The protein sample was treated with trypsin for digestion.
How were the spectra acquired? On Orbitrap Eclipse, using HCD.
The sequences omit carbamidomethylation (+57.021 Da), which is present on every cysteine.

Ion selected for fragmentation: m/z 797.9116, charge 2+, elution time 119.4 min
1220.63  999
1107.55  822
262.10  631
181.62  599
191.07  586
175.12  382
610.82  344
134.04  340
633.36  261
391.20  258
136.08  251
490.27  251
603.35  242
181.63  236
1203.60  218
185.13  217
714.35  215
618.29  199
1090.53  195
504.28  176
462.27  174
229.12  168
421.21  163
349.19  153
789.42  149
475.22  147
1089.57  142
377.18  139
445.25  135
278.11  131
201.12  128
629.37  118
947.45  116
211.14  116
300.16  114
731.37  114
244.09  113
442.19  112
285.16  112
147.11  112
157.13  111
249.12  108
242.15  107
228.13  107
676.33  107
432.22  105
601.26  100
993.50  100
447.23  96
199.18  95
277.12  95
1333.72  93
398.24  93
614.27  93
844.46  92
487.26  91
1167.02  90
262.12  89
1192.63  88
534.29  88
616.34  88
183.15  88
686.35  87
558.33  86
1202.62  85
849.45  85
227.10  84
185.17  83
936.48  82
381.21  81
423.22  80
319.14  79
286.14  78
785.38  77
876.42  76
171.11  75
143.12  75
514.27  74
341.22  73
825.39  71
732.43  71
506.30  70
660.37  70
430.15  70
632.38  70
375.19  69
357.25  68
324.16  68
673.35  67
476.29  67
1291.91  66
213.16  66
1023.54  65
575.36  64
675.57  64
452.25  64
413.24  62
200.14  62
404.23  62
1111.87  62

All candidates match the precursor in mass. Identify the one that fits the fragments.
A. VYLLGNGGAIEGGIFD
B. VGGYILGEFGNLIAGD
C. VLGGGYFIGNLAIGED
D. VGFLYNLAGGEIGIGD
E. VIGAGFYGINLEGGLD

VGGYILGEFGNLIAGD, candidate B. How many b and y ions match? 2 for A, 14 for B, 2 for C, 2 for D and 4 for E.

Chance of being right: 0.99
Peaks accounted for:
134.04: y1
136.08: immonium Y
191.07: y2
242.15: internal IAG
244.09: y3-H2O
262.10: y3
278.11: internal GGY
285.16: internal GNL
300.16: internal LGE
319.14: internal FGN
341.22: internal NLI
349.19: a4
375.19: y4
377.18: b4
391.20: internal GGYI
398.24: internal GNLI
413.24: internal ILGE
432.22: internal FGNL
447.23: internal LGEF
462.27: a5
490.27: b5
575.36: a6
603.35: b6
632.38: a7
660.37: b7
789.42: b8
936.48: b9
993.50: b10
1090.53: b11-NH3
1107.55: b11
1192.63: a12
1202.62: b12-H2O
1203.60: b12-NH3
1220.63: b12
1333.72: b13